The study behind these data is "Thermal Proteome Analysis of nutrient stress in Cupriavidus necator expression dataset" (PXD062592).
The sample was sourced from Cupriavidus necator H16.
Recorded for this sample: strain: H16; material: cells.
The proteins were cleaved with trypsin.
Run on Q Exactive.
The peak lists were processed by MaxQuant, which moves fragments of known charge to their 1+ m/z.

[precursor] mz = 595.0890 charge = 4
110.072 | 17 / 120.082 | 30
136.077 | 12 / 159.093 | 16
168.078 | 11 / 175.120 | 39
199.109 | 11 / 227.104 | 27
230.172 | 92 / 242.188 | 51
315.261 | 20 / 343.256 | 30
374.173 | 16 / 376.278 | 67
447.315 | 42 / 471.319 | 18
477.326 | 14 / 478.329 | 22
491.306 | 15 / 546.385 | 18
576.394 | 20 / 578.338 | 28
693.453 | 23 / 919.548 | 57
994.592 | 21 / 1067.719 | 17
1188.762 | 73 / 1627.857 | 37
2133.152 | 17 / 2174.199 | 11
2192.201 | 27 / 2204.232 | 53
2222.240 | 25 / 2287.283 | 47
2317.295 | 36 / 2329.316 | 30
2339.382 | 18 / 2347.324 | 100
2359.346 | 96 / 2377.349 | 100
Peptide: [+229.1629]-LPARPHTLQTQWDIDK[+229.1629], probability 60%
Observed mass: 2376.327 Da
Peak labels: 110.072 immonium H; 159.093 immonium W; 230.172 whole tag; 315.261 a1+; 343.256 b1+; 376.278 y1+; 491.306 y2+; 2377.349 precursor+